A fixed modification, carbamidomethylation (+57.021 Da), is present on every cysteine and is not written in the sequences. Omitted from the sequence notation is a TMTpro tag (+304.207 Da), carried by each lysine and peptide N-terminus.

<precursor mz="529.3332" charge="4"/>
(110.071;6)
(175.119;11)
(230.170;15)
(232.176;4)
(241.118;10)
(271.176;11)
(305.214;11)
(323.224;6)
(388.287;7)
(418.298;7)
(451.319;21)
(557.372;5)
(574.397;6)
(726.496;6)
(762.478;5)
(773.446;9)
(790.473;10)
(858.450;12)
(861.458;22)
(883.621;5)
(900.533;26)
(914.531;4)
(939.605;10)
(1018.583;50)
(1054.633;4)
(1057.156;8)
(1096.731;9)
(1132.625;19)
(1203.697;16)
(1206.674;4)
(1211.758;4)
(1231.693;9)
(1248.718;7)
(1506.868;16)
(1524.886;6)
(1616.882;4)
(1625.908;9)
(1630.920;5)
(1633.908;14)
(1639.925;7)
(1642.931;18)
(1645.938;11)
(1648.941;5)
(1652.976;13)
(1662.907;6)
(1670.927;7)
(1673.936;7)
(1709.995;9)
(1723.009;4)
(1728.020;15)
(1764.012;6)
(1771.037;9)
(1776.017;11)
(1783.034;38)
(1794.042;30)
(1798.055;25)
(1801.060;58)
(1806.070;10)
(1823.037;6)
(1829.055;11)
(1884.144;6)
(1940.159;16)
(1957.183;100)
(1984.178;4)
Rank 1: LRSEIDNVKK
Confidence: firm, 99%
Lower-ranked matches: n/a
Molecular formula: C75[13C]21H167N19[15N]6O26
Error: -0.2 ppm
Share of listed intensity explained: 22%
Backbone bonds with an ion: 8 of 9
Residues whose order the peaks leave open: S3-E4
Fragment ions:
cleaved tag	305.214
b1	418.298
y1	451.319
b2-NH3	557.372
b2	574.397
a4	762.478
b4-NH3	773.446
b4	790.473
y2	883.621
b6	1018.583
y4	1096.731
b7	1132.625
a8	1203.697
y5	1211.758
b8	1231.693

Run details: The sample was prepared from Mus musculus. Sample details: material: chondrocytes; extract: total protein (unenriched); fraction: 01. Proteolysis: trypsin. The spectra were recorded on Orbitrap Fusion Lumos.